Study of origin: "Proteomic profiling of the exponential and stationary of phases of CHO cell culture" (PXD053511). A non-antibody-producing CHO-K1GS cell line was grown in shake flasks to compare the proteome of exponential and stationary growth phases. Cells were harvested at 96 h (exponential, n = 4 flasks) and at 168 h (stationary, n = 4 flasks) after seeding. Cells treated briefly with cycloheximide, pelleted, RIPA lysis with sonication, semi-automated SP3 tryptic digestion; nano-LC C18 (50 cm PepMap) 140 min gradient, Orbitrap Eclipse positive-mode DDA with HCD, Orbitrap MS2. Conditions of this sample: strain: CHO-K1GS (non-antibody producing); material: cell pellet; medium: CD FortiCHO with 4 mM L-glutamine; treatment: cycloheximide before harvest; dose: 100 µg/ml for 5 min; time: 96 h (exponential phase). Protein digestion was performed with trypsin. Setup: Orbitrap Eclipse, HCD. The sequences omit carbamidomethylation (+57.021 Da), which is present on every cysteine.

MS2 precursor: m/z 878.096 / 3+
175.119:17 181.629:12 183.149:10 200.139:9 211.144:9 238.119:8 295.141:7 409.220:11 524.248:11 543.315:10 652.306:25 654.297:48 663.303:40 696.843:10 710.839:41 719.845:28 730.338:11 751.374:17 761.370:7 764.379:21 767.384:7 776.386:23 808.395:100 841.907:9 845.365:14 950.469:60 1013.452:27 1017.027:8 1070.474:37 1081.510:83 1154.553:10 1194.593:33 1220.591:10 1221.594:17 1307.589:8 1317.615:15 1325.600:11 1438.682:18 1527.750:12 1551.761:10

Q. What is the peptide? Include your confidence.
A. {"DSEELRDPAGPGTLIMAAGVQDFSR": "very strong, 99%"}

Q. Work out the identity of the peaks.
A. {"y1": 175.12, "y3": 409.22, "y4": 524.25, "y5": 652.31, "y6": 751.37, "y7": 808.40, "y9": 950.47, "y10": 1081.51, "y11": 1194.59, "b6": 730.34, "b7": 845.37, "b9": 1013.45, "b10": 1070.47, "b13": 1325.60, "b13 2+": 663.30, "b14": 1438.68, "b14 2+": 719.85, "b15": 1551.76, "b15 2+": 776.39, "b16 2+": 841.91, "b13-H2O": 1307.59, "b13-H2O 2+": 654.30, "b14-H2O 2+": 710.84, "b15-H2O 2+": 767.38}